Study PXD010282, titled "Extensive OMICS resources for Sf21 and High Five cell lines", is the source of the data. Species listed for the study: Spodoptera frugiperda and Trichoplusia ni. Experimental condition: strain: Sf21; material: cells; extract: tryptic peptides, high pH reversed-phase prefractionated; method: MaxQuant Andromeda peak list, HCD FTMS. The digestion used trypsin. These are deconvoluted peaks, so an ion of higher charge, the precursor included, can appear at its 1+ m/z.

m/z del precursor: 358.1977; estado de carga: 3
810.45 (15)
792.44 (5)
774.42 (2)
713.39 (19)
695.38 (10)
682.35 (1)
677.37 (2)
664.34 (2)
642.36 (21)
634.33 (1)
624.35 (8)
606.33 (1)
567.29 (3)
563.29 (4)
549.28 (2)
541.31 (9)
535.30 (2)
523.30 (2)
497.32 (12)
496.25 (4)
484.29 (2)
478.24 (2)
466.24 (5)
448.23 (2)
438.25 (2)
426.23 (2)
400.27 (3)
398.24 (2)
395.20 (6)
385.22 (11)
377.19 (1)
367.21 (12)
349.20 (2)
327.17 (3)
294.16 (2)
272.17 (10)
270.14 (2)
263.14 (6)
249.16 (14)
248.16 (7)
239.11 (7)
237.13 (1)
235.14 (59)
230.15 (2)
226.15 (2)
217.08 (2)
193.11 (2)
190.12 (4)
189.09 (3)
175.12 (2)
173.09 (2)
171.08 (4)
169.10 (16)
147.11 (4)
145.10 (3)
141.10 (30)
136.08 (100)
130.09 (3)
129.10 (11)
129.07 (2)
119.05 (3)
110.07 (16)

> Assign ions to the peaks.
147.11 (y1); 248.16 (y2); 385.22 (y3); 193.11 (y3 2+); 484.29 (y4); 541.31 (y5); 642.36 (y6); 713.39 (y7); 810.45 (y8); 263.14 (b2); 129.10 (y1-H2O); 130.09 (y1-NH3); 230.15 (y2-H2O); 367.21 (y3-H2O); 523.30 (y5-H2O); 624.35 (y6-H2O); 695.38 (y7-H2O); 792.44 (y8-H2O); 235.14 (a2); 141.10 (PA-CO internal); 145.10 (AT-CO internal); 169.10 (PA internal); 173.09 (AT internal); 237.13 (VH internal); 239.11 (HT internal); 270.14 (PAT internal); 294.16 (GVH internal); 327.17 (PATG internal); 395.20 (TGVH internal); 426.23 (PATGV internal); 563.29 (PATGVH internal); 110.07 (imm H); 136.08 (imm Y)

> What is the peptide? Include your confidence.
YVPATGVHTK, probability 0.99

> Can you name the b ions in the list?
b2.

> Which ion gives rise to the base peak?
That peak, m/z 136.08, is imm Y: the immonium ion of tyrosine.

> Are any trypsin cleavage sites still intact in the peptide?
No, none.

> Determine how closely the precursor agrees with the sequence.
Theory gives m/z 358.1977; the error is then 0.0 ppm.